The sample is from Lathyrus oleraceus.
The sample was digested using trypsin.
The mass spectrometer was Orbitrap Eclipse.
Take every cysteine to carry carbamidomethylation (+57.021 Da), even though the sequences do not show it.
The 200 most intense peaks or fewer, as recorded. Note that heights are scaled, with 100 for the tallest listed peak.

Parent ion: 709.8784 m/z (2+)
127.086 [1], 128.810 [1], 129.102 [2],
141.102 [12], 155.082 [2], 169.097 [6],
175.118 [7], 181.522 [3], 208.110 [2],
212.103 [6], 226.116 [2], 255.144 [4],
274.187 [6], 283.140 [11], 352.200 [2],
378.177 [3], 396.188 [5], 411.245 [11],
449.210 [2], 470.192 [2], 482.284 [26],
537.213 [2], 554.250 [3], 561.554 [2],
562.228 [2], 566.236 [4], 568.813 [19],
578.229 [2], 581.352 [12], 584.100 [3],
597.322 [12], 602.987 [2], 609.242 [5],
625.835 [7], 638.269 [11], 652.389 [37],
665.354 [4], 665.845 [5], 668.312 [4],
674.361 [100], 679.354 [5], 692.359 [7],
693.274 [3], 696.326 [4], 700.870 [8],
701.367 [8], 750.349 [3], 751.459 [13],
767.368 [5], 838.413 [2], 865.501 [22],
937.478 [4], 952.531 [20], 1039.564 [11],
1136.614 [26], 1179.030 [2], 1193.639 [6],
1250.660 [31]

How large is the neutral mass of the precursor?
By the relation M = (m/z − 1.00728) × 2, M is 1417.742 Da.

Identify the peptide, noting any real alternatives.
{"APGGPSSNVAVAHVR": 0.99}

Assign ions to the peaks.
| m/z | ion |
|---|---|
| 674.36 | y(14)^2+ |
| 652.39 | y(6) |
| 1250.66 | y(13) |
| 482.28 | y(4) |
| 1136.61 | y(11) |
| 865.50 | y(8) |
| 952.53 | y(9) |
| 568.81 | y(11)^2+ |
| 751.46 | y(7) |
| 581.35 | y(5) |
| 141.10 | a(2) |
| 597.32 | y(12)^2+ |
| 1039.56 | y(10) |
| 283.14 | b(4) |
| 411.25 | y(3) |
| 700.87 | prec-H2O^2+ |
| 701.37 | prec-H2O^2+ 13C |
| 175.12 | y(1) |
| 625.84 | y(13)^2+ |
| 1193.64 | y(12) |
| 212.10 | int PGG |
| 169.10 | b(2) |
| 274.19 | y(2) |
| 665.85 | y(14)-NH3^2+ |
| 767.37 | b(9) |
| 396.19 | int PGGPS |
| 937.48 | b(11) |
| 665.35 | y(14)-H2O^2+ |
| 255.14 | a(4) |
| 750.35 | b(9)-NH3 |
| 554.25 | b(7) |
| 838.41 | b(10) |
| 449.21 | b(6)-H2O |
| 226.12 | b(3) |
| 208.11 | b(3)-H2O |
| 155.08 | int PG |
| 127.09 | int PG-CO |

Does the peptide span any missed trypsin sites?
Count: 0.

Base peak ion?
m/z 674.361 is y(14)^2+: the last 14 residues (PGGPSSNVAVAHVR), charge 2+.

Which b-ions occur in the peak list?
b2, b3, b4, b7, b9, b10 and b11.

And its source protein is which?
Fructokinase-like 1 (KIW84_076637, A0A9D5A3R4, Pisum sativum), residues 139 to 153.